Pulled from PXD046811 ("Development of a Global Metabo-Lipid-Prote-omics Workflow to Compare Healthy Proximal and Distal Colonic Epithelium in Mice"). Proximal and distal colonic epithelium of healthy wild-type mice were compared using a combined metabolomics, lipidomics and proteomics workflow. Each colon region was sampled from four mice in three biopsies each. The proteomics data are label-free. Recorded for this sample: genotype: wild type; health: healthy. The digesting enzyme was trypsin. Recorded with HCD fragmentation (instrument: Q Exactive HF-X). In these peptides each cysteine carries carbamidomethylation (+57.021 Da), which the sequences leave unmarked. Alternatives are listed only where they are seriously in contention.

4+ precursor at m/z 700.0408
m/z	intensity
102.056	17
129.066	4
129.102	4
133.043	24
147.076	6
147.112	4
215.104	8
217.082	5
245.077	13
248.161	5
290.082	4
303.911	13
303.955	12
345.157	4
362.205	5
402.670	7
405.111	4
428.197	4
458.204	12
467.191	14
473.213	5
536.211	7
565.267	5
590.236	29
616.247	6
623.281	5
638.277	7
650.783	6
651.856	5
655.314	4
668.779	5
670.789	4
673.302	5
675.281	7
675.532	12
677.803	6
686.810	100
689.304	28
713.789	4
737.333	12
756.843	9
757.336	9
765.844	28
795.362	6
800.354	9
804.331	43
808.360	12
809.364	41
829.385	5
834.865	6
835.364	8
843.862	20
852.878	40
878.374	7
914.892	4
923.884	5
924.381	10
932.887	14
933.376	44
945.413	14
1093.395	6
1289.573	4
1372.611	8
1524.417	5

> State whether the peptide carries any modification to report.
No, nothing to report.

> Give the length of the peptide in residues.
25 residues.

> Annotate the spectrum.
y1 +K = 147.112; y2 +T = 248.161; y3 +N = 362.205; y5 +CT = 623.281; y7 +GQ = 808.360; y8 +H = 945.413; y8 2+ = 473.213; y11 2+ +CGL = 638.277; y12 +P = 1372.611; y12 2+ = 686.810; y12 3+ = 458.204; y13 2+ +T = 737.333; y14 2+ +G = 765.844; y15 2+ +S = 809.364; y16 2+ +S = 852.878; y17 2+ +C = 932.887; b5 = 590.236; b6 +V = 689.304; b6 2+ = 345.157; b7 +D = 804.331; b7 2+ = 402.670; b8 +E = 933.376; b8 2+ = 467.191; b9 +C = 1093.395; y1-H2O = 129.102; y12-H2O 2+ = 677.803; y14-H2O 2+ = 756.843; y14-NH3 2+ = 757.336; y15-H2O 2+ = 800.354; y16-H2O 2+ = 843.862; y17-H2O 2+ = 923.884; y17-NH3 2+ = 924.381; internal-DV = 215.104; internal-TD = 217.082; internal-DE = 245.077; internal-EC = 290.082; internal-DEC = 405.111; internal-PCGL = 428.197; imm. E = 102.056; imm. C(cam) = 133.043

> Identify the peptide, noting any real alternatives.
GRCTDVDECSSGTPCGLHGQCTNTK
Assignment confidence: 99%

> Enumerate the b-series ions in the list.
b5, b6, b7, b8 and b9.

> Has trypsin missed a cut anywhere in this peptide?
After R2; 1 in total.